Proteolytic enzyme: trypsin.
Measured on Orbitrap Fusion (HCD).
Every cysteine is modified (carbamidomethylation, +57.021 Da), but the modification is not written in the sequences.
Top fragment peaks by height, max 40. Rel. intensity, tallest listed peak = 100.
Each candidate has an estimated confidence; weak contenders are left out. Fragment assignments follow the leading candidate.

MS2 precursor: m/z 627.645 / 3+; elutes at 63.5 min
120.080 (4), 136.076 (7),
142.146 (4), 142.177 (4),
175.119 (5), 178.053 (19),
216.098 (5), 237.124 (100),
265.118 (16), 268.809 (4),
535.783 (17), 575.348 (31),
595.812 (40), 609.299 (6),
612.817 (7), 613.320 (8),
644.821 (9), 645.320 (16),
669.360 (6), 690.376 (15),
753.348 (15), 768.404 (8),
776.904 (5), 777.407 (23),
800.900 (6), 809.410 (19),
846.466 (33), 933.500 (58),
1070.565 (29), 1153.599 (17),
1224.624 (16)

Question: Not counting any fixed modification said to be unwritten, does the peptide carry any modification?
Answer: Yes, list oxidation on M7.

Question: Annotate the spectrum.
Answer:
175.119 y1 +R
575.348 y5
690.376 y6 +D
846.466 y8 +GV
933.500 y9 +S
1070.565 y10 +H
535.783 y10 2+
609.299 y11 2+ +M[Oxidation]
644.821 y12 2+ +A
265.118 b2 +TY
1153.599 y11-CH4SO
1224.624 y12-CH4SO
612.817 y12-CH4SO 2+
237.124 a2
216.098 internal NT
136.076 Imm-Y
613.320 y12-CH4SO 2+ isotope

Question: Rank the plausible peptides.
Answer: TYNTIAM[Oxidation]HSGVDTSVLR, confident

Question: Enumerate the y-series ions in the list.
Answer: y1, y5, y6, y8, y9, y10, y11 and y12.

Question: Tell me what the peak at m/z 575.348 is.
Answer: Identity of m/z 575.348: y5 - the last 5 residues (TSVLR), charge 1+.